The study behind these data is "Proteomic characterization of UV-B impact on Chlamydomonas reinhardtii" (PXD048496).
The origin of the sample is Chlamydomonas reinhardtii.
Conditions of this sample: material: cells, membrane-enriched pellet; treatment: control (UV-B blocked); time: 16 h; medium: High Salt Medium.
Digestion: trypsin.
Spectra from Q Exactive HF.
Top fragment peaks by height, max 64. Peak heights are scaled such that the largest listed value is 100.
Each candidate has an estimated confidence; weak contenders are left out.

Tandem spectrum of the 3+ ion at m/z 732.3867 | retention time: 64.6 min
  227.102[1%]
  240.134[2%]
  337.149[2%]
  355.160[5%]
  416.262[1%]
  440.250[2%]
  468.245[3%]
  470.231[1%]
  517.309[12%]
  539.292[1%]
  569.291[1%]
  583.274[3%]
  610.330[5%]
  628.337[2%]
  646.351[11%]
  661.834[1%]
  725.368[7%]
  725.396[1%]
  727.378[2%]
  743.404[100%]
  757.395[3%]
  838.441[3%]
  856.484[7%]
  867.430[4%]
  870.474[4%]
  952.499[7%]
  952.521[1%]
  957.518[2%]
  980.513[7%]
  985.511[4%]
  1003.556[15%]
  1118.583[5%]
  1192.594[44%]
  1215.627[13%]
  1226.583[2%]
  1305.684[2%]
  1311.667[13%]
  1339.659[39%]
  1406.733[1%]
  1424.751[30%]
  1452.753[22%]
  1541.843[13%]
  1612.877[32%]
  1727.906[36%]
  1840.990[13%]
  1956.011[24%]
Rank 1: (pyro)-QKDLDAGRLPDFLPETAAVR
Conf.: almost certain
Bonds covered: 14 of 19; Protein match: Malate synthase (MS1, Q6X898); Position in protein: 53-72; Neutral mass: 2194.138 Da
Annotated peaks: 227.10 PE internal | 240.13 b2 | 337.15 b3-H2O | 355.16 b3 | 416.26 y4 | 440.25 a4 | 468.25 b4 | 517.31 y5 | 539.29 b10^2 | 569.29 PETAAV internal | 583.27 b5 | 628.34 y6-H2O | 646.35 y6 | 725.40 y7-H2O | 743.40 y7 | 856.48 y8 | 867.43 b8 | 952.52 a9 | 980.51 b9 | 1003.56 y9 | 1118.58 y10 | 1192.59 b11 | 1215.63 y11 | 1311.67 a12 | 1339.66 b12 | 1424.75 a13 | 1452.75 b13 | 1541.84 y14 | 1612.88 y15 | 1727.91 y16 | 1840.99 y17 | 1956.01 y18